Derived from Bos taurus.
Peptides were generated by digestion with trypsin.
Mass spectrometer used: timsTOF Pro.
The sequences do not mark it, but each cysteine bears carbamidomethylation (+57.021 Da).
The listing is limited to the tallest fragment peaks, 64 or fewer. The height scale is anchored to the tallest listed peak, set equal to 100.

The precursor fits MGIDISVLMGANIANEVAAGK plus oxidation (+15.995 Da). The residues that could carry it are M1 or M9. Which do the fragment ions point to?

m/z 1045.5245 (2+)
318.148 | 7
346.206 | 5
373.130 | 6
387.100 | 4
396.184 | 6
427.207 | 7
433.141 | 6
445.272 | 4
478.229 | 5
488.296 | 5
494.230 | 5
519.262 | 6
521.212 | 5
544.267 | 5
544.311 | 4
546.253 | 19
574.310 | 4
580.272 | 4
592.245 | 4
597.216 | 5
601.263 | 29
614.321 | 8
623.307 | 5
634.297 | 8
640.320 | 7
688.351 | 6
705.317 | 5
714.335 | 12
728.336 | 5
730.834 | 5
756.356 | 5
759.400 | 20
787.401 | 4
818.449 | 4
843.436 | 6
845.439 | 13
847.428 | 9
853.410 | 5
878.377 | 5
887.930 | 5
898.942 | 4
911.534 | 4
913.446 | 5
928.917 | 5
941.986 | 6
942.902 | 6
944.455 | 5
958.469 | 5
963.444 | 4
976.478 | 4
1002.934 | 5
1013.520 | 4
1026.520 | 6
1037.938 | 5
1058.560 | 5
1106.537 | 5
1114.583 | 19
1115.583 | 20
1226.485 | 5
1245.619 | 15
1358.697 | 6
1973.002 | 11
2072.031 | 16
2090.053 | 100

Position of the modification: M1. Written out: M[Oxidation]GIDISVLMGANIANEVAAGK. Placement on M1 fits b5 at 546.253, b8 at 845.439 and y13 at 1245.619; placement on M9 does not.

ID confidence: 99%
Assigned peaks: 318.148 [b3] | 346.206 [y4] | 445.272 [y5] | 546.253 [b5] | 574.310 [y6] | 614.321 [y13-H2O^2] | 623.307 [y13^2] | 688.351 [y7] | 714.335 [b7-H2O] | 759.400 [y8] | 845.439 [b8] | 958.469 [b9-H2O] | 976.478 [b9] | 1114.583 [y12] | 1115.583 [y12 M+1] | 1245.619 [y13] | 1358.697 [y14] | 2090.053 [precursor]